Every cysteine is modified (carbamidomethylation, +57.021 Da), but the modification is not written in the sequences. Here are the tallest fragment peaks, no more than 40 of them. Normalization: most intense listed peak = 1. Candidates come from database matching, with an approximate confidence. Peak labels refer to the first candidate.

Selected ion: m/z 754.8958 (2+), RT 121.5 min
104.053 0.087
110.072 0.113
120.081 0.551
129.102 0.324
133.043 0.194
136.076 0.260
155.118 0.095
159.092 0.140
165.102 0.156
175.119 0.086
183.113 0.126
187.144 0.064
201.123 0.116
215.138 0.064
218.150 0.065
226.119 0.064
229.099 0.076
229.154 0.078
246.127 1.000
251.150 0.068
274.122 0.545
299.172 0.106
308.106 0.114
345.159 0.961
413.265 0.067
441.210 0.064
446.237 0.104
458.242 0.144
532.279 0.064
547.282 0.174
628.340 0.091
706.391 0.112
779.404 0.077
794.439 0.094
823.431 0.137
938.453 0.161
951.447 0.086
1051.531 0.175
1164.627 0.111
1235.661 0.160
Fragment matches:
mz,ion
1051.531,y8+
1164.627,y9+ +I
1235.661,y10+ +A
274.122,b2+ +CI
345.159,b3+ +A
458.242,b4+ +I
129.102,y1-H2O+
133.043,a1+
246.127,a2+
229.099,MP internal
104.053,imm M
110.072,imm H
120.081,imm F
136.076,imm Y
Top hit: CIAIKMPFTHYK (moderate)

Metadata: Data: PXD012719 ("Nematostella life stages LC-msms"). This one is from Nematostella vectensis. The digestion used trypsin. The measurements used Q Exactive as the mass spectrometer and HCD for fragmentation.